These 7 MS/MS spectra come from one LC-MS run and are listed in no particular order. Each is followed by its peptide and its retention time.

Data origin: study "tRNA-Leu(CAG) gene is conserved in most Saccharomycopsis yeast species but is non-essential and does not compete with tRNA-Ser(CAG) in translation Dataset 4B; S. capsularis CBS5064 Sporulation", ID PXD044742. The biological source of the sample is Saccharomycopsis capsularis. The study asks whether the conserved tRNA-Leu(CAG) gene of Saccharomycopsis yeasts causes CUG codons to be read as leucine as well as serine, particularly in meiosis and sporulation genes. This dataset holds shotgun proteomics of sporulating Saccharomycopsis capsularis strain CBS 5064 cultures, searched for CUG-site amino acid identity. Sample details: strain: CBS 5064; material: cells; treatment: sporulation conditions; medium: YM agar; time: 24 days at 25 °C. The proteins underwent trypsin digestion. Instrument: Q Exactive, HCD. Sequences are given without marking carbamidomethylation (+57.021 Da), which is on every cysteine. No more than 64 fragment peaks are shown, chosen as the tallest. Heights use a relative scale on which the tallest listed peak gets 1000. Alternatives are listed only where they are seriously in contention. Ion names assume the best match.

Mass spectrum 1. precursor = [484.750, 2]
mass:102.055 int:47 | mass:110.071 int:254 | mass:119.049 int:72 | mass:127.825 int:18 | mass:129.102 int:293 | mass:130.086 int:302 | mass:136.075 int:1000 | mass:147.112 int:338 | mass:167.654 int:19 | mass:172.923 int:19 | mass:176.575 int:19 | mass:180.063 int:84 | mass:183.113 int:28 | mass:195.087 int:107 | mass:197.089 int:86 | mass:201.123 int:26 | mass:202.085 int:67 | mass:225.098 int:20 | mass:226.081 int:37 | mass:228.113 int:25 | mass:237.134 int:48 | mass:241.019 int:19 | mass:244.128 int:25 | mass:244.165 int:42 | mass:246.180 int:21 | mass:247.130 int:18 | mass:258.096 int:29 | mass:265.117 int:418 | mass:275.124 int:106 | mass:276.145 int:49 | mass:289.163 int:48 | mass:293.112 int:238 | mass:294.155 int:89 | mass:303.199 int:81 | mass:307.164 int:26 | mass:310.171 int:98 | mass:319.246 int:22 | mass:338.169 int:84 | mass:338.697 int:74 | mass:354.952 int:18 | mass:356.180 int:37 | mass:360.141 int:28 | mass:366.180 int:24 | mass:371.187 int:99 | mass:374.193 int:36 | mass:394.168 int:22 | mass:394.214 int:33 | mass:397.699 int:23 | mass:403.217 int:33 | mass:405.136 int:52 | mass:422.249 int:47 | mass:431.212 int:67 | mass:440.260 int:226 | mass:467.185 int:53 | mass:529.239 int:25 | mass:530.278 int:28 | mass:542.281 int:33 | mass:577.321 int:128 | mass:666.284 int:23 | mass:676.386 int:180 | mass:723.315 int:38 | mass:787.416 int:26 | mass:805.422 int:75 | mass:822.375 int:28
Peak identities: {"y1 +K": 147.112, "y2 +V": 246.180, "y3 +G": 303.199, "y4 +H": 440.260, "y5 +H": 577.321, "y5++": 289.163, "y6 +V": 676.386, "y6++": 338.697, "y7 +E": 805.422, "y7++": 403.217, "b2 +YE": 293.112, "b4 +VH": 529.239, "b6 +HG": 723.315, "b7 +V": 822.375, "y1-H2O": 129.102, "y1-NH3": 130.086, "y4-H2O": 422.249, "y7-H2O": 787.416, "y7-H2O++": 394.214, "a2": 265.117, "internal HG": 195.087, "internal VH": 237.134, "internal HH-CO": 247.130, "internal HH": 275.124, "internal HGV": 294.155, "internal VHH": 374.193, "internal VHHG": 431.212, "Imm-E": 102.055, "Imm-H": 110.071, "Imm-Y": 136.075}
Peptide: YEVHHGVK
Confidence in the match: 0.99
Not ruled out: none
RT: 7.6 min

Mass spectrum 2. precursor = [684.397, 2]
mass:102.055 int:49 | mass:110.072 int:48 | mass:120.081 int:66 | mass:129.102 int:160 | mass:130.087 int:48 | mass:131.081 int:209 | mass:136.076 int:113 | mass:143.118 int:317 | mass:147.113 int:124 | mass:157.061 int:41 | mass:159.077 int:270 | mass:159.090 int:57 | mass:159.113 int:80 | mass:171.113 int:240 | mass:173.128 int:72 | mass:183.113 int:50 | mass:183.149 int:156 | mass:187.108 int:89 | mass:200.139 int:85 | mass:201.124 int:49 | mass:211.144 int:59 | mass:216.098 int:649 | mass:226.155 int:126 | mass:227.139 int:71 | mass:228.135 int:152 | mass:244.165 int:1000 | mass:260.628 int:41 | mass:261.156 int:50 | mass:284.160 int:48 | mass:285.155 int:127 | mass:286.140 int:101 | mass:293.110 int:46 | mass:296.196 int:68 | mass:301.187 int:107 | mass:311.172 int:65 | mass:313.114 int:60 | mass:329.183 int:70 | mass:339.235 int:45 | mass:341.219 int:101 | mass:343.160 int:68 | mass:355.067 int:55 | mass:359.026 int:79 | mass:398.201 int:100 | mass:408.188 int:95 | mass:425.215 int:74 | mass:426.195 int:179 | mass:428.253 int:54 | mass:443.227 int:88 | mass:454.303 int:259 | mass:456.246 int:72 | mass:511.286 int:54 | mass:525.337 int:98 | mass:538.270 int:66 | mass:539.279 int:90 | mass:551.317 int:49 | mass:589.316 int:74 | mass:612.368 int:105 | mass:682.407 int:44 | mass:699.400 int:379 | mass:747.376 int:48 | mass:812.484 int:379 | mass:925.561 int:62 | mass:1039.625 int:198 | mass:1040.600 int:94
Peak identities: {"y1 +K": 147.113, "y2 +P": 244.165, "y4 +PI": 454.303, "y5 +A": 525.337, "y6 +S": 612.368, "y7 +S": 699.400, "y8 +L": 812.484, "y9 +L": 925.561, "y10 +N": 1039.625, "b2 +SA": 159.077, "b3 +G": 216.098, "b4 +L": 329.183, "b5 +N": 443.227, "y1-H2O": 129.102, "y1-NH3": 130.087, "y2-H2O": 226.155, "y2-NH3": 227.139, "b4-H2O": 311.172, "b5-H2O": 425.215, "b5-NH3": 426.195, "b6-NH3": 539.279, "a2": 131.081, "a4": 301.187, "internal GL-CO": 143.118, "internal GL": 171.113, "internal LS-CO": 173.128, "internal LS-H2O": 183.113, "internal PI-CO": 183.149, "internal LN-CO": 200.139, "internal LS": 201.124, "internal PI": 211.144, "internal LN": 228.135, "internal GLN": 285.155, "internal LNL": 341.219, "internal SSAP": 343.160, "internal NLLS": 428.253}
Peptide: SAGLNLLSSAPIPK
Confidence in the match: 0.99
Not ruled out: none
RT: 106.7 min

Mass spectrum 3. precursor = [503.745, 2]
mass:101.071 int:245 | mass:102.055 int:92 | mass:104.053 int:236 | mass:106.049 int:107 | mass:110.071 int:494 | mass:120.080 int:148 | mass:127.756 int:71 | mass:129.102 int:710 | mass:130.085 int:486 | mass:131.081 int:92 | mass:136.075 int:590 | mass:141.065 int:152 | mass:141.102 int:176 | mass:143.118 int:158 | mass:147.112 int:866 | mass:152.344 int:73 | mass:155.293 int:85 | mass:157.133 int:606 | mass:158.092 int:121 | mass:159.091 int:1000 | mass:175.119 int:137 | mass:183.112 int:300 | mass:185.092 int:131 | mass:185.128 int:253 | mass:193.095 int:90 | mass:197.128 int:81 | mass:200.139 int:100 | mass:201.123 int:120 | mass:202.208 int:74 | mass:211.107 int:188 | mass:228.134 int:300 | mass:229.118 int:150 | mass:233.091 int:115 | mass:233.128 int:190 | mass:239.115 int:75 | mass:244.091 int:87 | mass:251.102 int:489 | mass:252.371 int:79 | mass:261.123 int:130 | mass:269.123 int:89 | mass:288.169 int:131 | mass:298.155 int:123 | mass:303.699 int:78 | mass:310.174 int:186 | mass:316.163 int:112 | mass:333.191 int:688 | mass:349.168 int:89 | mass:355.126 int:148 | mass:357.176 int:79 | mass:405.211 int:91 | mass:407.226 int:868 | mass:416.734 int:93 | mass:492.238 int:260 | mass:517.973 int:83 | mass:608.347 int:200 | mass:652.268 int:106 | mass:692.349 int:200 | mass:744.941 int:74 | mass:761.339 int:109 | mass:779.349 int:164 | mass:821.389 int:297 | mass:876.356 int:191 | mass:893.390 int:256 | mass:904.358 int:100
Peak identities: {"y1 +K": 147.112, "y2 +Y": 310.174, "y3 +P": 407.226, "y6 +EQD": 779.349, "y7 +N": 893.390, "b2 +LN": 228.134, "b3 +E": 357.176, "y1-H2O": 129.102, "y1-NH3": 130.085, "y6-H2O": 761.339, "y7-NH3": 876.356, "b2-NH3": 211.107, "a2": 200.139, "Imm-Q": 101.071, "Imm-E": 102.055, "Imm-Y": 136.075}
Peptide: LNEQDPYK
Confidence in the match: 0.98
Not ruled out: none
RT: 26.6 min

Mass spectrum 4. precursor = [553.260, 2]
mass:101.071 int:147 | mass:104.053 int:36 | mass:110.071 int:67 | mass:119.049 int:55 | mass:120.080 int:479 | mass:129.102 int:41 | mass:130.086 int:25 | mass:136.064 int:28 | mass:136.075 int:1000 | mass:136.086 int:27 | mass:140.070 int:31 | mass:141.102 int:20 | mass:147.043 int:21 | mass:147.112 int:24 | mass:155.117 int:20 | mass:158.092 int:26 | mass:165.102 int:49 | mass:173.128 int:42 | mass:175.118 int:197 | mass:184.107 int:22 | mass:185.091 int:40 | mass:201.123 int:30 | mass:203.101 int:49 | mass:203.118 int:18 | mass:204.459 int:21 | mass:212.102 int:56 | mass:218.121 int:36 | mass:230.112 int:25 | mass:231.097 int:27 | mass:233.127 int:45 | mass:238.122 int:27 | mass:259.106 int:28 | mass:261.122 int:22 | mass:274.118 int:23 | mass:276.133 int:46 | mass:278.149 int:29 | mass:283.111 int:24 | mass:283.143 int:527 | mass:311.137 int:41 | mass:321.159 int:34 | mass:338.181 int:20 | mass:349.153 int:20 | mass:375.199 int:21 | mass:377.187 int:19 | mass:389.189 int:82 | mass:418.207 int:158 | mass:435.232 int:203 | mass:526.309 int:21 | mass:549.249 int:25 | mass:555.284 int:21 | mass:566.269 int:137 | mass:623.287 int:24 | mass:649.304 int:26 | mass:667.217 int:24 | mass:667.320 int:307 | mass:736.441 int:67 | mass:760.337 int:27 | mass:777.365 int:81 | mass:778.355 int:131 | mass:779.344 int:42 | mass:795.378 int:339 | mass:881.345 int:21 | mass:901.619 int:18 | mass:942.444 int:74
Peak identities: {"y1 +R": 175.118, "y2 +Y": 338.181, "y3 +P": 435.232, "y4 +M": 566.269, "y5 +T": 667.320, "y6 +Q": 795.378, "y7 +F": 942.444, "b2 +YF": 311.137, "y1-NH3": 158.092, "y3-NH3": 418.207, "y4-NH3": 549.249, "y5-H2O": 649.304, "y6-H2O": 777.365, "y6-NH3": 778.355, "y6-H2O++": 389.189, "a2": 283.143, "internal QT-H2O": 212.102, "internal QT": 230.112, "internal PY-CO": 233.127, "internal PY": 261.122, "internal FQ": 276.133, "Imm-Q": 101.071, "Imm-M": 104.053, "Imm-F": 120.080, "Imm-Y": 136.075}
Peptide: YFQTMPYR
Confidence in the match: 0.99
Not ruled out: none
RT: 63.9 min

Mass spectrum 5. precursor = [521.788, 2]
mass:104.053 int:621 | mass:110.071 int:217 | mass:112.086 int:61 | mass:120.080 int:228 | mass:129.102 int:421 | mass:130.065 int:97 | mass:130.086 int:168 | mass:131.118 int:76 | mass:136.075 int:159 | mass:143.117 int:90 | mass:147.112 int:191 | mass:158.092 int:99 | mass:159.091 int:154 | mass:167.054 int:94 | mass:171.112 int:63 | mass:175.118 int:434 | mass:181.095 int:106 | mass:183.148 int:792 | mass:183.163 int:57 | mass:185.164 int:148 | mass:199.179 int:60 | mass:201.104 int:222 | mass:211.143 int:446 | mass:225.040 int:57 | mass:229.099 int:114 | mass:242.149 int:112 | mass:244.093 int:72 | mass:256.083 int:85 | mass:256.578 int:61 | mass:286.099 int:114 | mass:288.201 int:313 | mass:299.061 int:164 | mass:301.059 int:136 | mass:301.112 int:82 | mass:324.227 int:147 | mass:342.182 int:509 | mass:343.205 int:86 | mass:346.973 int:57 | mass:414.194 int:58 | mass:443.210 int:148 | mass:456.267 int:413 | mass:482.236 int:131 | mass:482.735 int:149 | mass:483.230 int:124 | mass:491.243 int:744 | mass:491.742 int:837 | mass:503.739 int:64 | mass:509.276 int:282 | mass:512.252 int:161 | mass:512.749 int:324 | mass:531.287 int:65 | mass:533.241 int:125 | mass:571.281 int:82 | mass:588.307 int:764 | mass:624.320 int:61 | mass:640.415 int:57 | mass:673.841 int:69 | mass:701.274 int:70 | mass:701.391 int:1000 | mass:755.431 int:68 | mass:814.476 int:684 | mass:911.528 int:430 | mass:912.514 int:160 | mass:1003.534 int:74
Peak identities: {"y1 +R": 175.118, "y2 +I": 288.201, "y4 +NE": 531.287, "y5 +G": 588.307, "y6 +L": 701.391, "y7 +L": 814.476, "y8 +P": 911.528, "y8++": 456.267, "b2 +MP": 229.099, "b3 +L": 342.182, "y1-NH3": 158.092, "y5-NH3": 571.281, "a2": 201.104, "internal LG-CO": 143.117, "internal LG": 171.112, "internal PL-CO": 183.148, "internal PL": 211.143, "internal NE": 244.093, "internal GNE": 301.112, "internal PLL": 324.227, "internal LGNE": 414.194, "Imm-M": 104.053, "Imm-R-NH3": 112.086}
Peptide: MPLLGNEIR
Confidence in the match: 0.99
Not ruled out: none
RT: 81.4 min

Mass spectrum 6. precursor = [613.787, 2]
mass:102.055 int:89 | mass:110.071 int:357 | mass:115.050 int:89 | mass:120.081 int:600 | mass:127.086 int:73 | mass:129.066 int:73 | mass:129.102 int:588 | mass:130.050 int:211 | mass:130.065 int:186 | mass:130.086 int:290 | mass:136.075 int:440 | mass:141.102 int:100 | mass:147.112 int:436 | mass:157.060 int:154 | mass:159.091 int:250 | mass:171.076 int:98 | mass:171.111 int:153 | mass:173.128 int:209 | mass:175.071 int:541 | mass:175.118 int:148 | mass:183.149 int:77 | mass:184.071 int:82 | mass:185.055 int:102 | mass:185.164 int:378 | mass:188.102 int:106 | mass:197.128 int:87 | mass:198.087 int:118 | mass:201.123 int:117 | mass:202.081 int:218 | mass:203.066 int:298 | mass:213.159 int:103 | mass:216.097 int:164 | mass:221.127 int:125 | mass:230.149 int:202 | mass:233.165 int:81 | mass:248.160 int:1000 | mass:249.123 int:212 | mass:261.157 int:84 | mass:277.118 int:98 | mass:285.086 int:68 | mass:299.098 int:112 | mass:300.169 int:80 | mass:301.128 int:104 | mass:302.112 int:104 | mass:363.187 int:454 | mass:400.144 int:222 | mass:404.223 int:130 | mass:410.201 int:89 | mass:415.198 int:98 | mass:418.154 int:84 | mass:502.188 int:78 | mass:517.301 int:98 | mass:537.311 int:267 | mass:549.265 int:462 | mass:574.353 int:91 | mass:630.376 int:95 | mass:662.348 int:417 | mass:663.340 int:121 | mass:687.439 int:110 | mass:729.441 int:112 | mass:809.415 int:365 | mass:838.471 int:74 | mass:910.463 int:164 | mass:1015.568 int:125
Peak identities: {"y1 +K": 147.112, "y2 +T": 248.160, "y3 +D": 363.187, "y4 +W": 549.265, "y5 +L": 662.348, "y6 +F": 809.415, "y7 +T": 910.463, "b2 +DS": 203.066, "b4 +NT": 418.154, "y1-H2O": 129.102, "y1-NH3": 130.086, "y2-H2O": 230.149, "b2-H2O": 185.055, "b3-H2O": 299.098, "b4-H2O": 400.144, "a2": 175.071, "internal SN-H2O": 184.071, "internal NT-CO": 188.102, "internal NT-H2O": 198.087, "internal SN": 202.081, "internal NT": 216.097, "internal TF-CO": 221.127, "internal FL-CO": 233.165, "internal TF": 249.123, "internal FL": 261.157, "internal LW": 300.169, "internal WD": 302.112, "internal LWD": 415.198, "Imm-F": 120.081, "Imm-W": 159.091}
Peptide: DSNTFLWDTK
Confidence in the match: 0.99
Not ruled out: none
RT: 95.2 min

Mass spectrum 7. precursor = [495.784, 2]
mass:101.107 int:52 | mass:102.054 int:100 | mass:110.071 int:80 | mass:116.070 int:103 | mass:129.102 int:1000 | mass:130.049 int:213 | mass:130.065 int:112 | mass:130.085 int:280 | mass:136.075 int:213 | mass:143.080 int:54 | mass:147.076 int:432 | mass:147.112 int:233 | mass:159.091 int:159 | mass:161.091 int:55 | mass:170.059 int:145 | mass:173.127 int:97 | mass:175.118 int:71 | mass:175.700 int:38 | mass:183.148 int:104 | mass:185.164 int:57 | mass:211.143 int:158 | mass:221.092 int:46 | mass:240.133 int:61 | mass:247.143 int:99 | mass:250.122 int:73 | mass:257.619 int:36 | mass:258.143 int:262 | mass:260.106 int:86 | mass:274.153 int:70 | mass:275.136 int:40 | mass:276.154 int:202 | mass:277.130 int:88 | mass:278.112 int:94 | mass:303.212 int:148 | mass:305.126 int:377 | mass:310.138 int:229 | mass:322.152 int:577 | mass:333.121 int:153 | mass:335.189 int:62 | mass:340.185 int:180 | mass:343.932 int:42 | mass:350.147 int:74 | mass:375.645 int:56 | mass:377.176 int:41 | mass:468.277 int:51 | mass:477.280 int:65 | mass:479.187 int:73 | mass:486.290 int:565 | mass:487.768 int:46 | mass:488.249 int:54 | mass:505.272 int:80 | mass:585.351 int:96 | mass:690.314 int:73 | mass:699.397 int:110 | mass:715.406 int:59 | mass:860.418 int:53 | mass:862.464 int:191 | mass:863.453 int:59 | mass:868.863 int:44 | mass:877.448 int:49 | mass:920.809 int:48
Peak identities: {"y1 +K": 147.112, "y2 +E": 276.154, "y4 +PI": 486.290, "y5 +V": 585.351, "y6 +N": 699.397, "y7 +Y": 862.464, "b4": 505.272, "b6 +PI": 715.406, "y1-H2O": 129.102, "y1-NH3": 130.085, "y2-H2O": 258.143, "y4-H2O": 468.277, "b2-H2O": 274.153, "b2-NH3": 275.136, "b4-NH3": 488.249, "a1": 101.107, "a4": 477.280, "internal PIE": 340.185, "internal YNV": 377.176, "Imm-E": 102.054, "Imm-Y": 136.075}
Peptide: KYNVPIEK
Confidence in the match: 0.99
Not ruled out: none
RT: 32.0 min